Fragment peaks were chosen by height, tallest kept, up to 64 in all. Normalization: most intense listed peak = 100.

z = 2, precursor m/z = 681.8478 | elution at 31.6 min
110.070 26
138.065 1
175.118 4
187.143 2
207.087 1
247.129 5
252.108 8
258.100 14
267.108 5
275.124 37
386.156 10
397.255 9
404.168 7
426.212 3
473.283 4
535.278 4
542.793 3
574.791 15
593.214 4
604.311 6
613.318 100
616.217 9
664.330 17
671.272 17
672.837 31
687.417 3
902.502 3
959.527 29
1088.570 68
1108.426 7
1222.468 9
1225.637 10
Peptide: HHEGSQTIAQVR (high)
Modified residues: none
Chemical formula: C56H91N21O19
Intensity explained: 74%
Bond coverage: 7 of 11
Residues whose order the peaks leave open: S5-Q6, T7-I8, A9-V11
Peak identities: 110.070 imm(H), 175.118 y1, 247.129 a2, 267.108 internal HE, 275.124 b2, 386.156 b3-H2O, 404.168 b3, 473.283 y4, 604.311 y11-H2O++, 613.318 y11++, 672.837 precursor-H2O++, 687.417 y6, 902.502 y8, 959.527 y9, 1088.570 y10, 1225.637 y11

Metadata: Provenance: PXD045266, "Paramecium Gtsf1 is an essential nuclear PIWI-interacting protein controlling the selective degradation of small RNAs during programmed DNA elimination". Sample origin: Paramecium triaurelia. Sample conditions: strain: 51; material: whole cells; time: about 1.5 h before onset of autogamy; extract: anti-FLAG immunoprecipitation. The proteins underwent trypsin digestion. Data were collected on LTQ Orbitrap Elite.